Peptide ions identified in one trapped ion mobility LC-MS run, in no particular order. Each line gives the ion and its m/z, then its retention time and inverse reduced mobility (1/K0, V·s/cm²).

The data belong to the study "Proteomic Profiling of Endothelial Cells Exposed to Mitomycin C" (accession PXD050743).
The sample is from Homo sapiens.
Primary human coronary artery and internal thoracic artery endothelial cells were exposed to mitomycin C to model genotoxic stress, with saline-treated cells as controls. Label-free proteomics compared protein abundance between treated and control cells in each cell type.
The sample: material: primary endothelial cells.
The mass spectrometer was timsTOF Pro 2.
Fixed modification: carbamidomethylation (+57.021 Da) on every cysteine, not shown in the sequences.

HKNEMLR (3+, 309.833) RT 5.6 min; 1/K0 = 0.652
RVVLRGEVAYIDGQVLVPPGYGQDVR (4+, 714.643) RT 43.5 min; 1/K0 = 0.993
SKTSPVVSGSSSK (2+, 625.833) RT 6.2 min; 1/K0 = 0.906
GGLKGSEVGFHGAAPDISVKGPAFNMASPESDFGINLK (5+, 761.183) RT 50.9 min; 1/K0 = 1.042
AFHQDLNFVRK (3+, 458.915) RT 18.2 min; 1/K0 = 0.748
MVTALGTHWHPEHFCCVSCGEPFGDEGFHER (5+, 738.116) RT 37.5 min; 1/K0 = 0.991
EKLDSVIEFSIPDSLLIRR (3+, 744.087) RT 56.5 min; 1/K0 = 0.990
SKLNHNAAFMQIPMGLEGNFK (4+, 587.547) RT 45.8 min; 1/K0 = 0.863
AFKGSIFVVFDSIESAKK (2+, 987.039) RT 52.7 min; 1/K0 = 1.210
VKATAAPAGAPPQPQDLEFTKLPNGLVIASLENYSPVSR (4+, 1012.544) RT 57.3 min; 1/K0 = 1.105
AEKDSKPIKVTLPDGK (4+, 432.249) RT 15.3 min; 1/K0 = 0.775
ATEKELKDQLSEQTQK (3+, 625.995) RT 11.9 min; 1/K0 = 0.824
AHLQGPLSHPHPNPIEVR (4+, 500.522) RT 18.6 min; 1/K0 = 0.840
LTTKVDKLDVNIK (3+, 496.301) RT 21.7 min; 1/K0 = 0.797
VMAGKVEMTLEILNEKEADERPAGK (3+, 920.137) RT 37.0 min; 1/K0 = 1.085